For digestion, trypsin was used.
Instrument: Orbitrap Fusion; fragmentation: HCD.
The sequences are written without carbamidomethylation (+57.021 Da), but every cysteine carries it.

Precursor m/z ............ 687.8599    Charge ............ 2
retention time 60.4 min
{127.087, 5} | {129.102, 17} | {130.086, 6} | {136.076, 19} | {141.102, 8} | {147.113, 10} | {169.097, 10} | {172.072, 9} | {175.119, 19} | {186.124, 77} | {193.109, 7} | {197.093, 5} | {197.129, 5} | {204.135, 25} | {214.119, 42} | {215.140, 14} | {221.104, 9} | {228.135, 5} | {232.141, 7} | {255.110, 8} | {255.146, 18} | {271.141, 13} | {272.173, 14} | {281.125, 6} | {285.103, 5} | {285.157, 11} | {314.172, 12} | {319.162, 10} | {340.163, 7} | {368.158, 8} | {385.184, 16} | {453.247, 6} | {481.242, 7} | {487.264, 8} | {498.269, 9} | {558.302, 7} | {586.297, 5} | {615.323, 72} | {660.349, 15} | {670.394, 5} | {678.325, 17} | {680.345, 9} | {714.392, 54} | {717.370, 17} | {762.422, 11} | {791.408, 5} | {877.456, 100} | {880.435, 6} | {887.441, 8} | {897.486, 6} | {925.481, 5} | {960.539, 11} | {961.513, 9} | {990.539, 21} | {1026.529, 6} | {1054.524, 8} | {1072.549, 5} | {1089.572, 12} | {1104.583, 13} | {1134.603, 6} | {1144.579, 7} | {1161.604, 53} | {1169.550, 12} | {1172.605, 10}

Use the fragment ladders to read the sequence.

At charge 2+, a precursor m/z of 687.8599 gives a neutral mass of 1373.705 Da.

y ladder, read from the C-terminal end, beginning with water plus a proton (19.018):
y1 175.119: +156.101 = R
y2 272.173: +97.054 = P
y4 487.264: +215.091 = perhaps N + T, or Q + S (order unknown)
y5 558.302: +71.038 = A
y6 615.323: +57.021 = G
y7 714.392: +99.069 = V
y8 877.456: +163.064 = Y
y9 990.539: +113.083 = L/I
y10 1104.583: +114.044 = N
y11 1161.604: +57.021 = G
MH+ - last y ion: 213.11 = perhaps G + R, or N + V (order unknown)

The b ladder begins at 1.007 (a proton) and is read from the N-terminus:
b2 214.119: +213.112 = perhaps G + R, or N + V (order unknown)
b3 271.141: +57.022 = G
b4 385.184: +114.043 = N
b5 498.269: +113.085 = L/I

Result: <gap 213.112>GNLYVGA<gap 215.091>PR, incomplete where a mass is shown. L is written for L/I.

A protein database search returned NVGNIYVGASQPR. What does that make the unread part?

- NV: calculated 213.111, observed 213.112
- SQ: calculated 215.091, observed 215.091
Whole peptide: calculated 1373.705 Da, measured 1373.705.

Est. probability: 0.99
Fragment annotation:
m/z 877.456: y8+
m/z 186.124: a2+
m/z 615.323: y6+
m/z 714.392: y7+
m/z 1161.604: y11+
m/z 214.119: b2+
m/z 990.539: y9+
m/z 136.076: imm Y
m/z 175.119: y1+
m/z 255.146: y2-NH3+
m/z 385.184: b4+
m/z 272.173: y2+
m/z 271.141: b3+
m/z 1104.583: y10+
m/z 285.157: internal GNI
m/z 172.072: internal GN
m/z 498.269: b5+
m/z 368.158: b4-NH3+
m/z 487.264: y4+
m/z 558.302: y5+
m/z 1144.579: y11-NH3+
m/z 481.242: b5-NH3+
m/z 197.093: b2-NH3+
m/z 228.135: internal NI